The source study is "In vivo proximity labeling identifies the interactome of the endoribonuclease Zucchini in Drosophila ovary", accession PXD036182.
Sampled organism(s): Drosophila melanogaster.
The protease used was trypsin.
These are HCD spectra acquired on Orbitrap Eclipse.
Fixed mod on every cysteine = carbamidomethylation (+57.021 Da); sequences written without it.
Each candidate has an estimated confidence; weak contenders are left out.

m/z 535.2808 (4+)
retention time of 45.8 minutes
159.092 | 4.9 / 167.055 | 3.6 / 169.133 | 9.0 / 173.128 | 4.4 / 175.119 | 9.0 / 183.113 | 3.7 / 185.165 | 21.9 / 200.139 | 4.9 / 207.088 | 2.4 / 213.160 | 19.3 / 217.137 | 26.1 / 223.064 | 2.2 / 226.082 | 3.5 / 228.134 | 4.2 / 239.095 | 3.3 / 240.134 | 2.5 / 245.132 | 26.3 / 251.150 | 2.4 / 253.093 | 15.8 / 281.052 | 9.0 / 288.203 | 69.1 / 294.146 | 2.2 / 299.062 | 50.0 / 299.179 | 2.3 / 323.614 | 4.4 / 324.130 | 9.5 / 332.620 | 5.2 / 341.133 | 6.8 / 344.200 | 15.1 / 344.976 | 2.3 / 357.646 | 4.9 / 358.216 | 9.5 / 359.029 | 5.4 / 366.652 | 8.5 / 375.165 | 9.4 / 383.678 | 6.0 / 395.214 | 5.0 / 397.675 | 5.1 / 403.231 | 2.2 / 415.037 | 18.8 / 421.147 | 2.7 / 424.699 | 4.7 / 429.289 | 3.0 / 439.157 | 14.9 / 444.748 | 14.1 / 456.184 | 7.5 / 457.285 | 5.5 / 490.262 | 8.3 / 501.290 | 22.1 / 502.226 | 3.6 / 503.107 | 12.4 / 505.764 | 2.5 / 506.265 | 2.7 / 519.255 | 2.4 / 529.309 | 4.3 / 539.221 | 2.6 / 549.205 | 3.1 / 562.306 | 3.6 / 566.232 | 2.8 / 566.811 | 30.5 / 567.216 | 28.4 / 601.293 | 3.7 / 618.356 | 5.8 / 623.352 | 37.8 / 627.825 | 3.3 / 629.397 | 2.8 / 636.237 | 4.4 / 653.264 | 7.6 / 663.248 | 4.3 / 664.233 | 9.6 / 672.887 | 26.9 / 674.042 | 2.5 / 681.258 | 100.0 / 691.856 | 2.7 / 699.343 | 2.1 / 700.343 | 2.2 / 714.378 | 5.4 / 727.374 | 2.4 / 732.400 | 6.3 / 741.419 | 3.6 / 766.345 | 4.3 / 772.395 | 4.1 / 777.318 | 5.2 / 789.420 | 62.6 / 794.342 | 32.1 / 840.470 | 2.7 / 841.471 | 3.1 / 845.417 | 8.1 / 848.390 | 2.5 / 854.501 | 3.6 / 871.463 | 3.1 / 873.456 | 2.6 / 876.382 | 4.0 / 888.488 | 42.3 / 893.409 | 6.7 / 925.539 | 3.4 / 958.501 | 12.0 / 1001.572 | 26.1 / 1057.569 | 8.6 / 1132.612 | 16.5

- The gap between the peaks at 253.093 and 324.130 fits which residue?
  Delta = 71.037; match: alanine (A) (residue mass 71.037).

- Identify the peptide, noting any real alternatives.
  DHADQNIVIMLVGNKSDLR - confident

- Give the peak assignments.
  y1 at 175.12, internal-IV-CO at 185.17, internal-NI-CO at 200.14, internal-IV at 213.16, internal-IM-CO at 217.14, internal-NI at 228.13, internal-IM at 245.13, b2 at 253.09, y2 at 288.20, b3 at 324.13, b6-NH3^2+ at 332.62, b6^2+ at 341.13, internal-VIM at 344.20, internal-IML at 358.22, y7^2+ at 395.21, b7^2+ at 397.68, y3 at 403.23, b4-H2O at 421.15, b4 at 439.16, y8^2+ at 444.75, internal-IVIM at 457.29, y4 at 490.26, y9^2+ at 501.29, a5 at 539.22, b5-H2O at 549.21, y10^2+ at 566.81, b5 at 567.22, y5 at 618.36, y11^2+ at 623.35, a6 at 653.26, b6-H2O at 663.25, b6-NH3 at 664.23, y12^2+ at 672.89, b6 at 681.26, y6 at 732.40, a7 at 766.35, y7-NH3 at 772.40, b7-NH3 at 777.32, y7 at 789.42, b7 at 794.34, y15-H2O^2+ at 841.47, y8-NH3 at 871.46, b8-NH3 at 876.38, y8 at 888.49, b8 at 893.41, y9 at 1001.57, y10 at 1132.61

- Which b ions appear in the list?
  b2, b3, b4, b5, b6, b7 and b8.

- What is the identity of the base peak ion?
  m/z 681.258 is b6: the first 6 residues (DHADQN), charge 1+.

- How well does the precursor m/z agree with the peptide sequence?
  Compared with the calculated m/z (535.2810), the error amounts to -0.4 ppm.